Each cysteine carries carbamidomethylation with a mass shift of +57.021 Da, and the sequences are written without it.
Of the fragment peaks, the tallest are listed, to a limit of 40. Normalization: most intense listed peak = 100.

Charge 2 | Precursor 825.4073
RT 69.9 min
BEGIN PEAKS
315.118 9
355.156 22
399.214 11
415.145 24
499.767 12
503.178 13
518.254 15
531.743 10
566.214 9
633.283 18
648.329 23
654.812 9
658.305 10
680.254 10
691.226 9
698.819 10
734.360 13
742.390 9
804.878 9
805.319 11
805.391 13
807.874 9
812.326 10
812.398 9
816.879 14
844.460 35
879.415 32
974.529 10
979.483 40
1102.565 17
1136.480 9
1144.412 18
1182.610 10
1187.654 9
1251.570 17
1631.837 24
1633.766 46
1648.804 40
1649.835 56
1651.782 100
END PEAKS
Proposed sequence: AEVVADSVFVDVEDR
Match probability: 0.90
PTMs: none | Calculated monoisotopic mass: 1648.7944 Da | Error: +3.4 ppm | Explained intensity: 12% | Bond coverage: 4 of 14 | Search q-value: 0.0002 | Protein match: Complement C3-like (LOC113065133, A0A6P6M5W1) | Location: 544-558 | Precursor neutral mass: 1648.800 Da
Peaks accounted for: y4 518.254, y5 633.283, parent-NH3++ 816.879, y7 879.415, y11 1251.570

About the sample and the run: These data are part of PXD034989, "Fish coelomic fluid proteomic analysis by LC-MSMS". The proteins had been digested by trypsin. The mass spectrometer was timsTOF Pro.